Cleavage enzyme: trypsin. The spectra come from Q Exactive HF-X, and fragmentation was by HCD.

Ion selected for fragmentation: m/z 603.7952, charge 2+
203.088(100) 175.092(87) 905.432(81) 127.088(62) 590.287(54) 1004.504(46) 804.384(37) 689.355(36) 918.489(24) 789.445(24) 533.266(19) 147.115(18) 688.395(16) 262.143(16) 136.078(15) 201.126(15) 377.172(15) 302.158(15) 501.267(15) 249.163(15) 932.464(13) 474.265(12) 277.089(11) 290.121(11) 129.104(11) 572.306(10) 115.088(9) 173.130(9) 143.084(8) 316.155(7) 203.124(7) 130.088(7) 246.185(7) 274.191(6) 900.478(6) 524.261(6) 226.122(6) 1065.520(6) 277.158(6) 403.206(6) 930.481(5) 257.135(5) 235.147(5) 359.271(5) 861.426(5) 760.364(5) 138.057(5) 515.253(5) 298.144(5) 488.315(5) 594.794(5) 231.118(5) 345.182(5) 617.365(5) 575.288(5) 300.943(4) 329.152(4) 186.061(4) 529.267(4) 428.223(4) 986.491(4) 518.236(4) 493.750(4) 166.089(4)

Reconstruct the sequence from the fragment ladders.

The neutral mass is 1205.576 Da for the 2+ precursor at m/z 603.7952.

y series read C-terminus first; origin at water plus a proton (19.018):
y1 147.115: +128.097 = K
y2 262.143: +115.028 = D
y3 377.172: +115.029 = D
y 533.266: +156.094 = a gap that fits R, or G + V (order open)
y 590.287: +57.021 = G
y 689.355: +99.068 = V
y 804.384: +115.029 = D
y 905.432: +101.048 = T
y 1004.504: +99.072 = V
The last y ion falls 202.08 short of MH+, which corresponds to a gap that fits A + M, or T + T (order open)

b series (read from the N-terminus; start 1.007, a proton):
b2 203.088: +202.081 = a gap that fits A + M, or T + T (order open)
b3 302.158: +99.070 = V
b4 403.206: +101.048 = T
b5 518.236: +115.030 = D

What the steps support is <gap 202.081>VTDVG<gap 156.094>DDK; they leave the rest open.

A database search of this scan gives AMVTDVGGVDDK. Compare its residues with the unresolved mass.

AM accounts for the 202.081 gap (calc. 202.078).
GV accounts for the 156.094 gap (calc. 156.090).
The whole peptide comes to 1205.560 Da, against 1205.576 measured.

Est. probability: 0.99
Interpreted peaks: y1-H2O 129.104, y1-NH3 130.088, y1 147.115, VT-CO internal 173.130, a2 175.092, VT internal 201.126, b2 203.088, MV-CO internal 203.124, MV internal 231.118, y2 262.143, VTD-H2O internal 298.144, b3 302.158, VTD internal 316.155, DVGG internal 329.152, y7++ 345.182, y3 377.172, b4 403.206, y10-H2O++ 493.750, y5-H2O 515.253, b5 518.236, y5 533.266, y6 590.287, p-H2O++ 594.794, y7 689.355, y8 804.384, y9 905.432, y10-H2O 986.491, y10 1004.504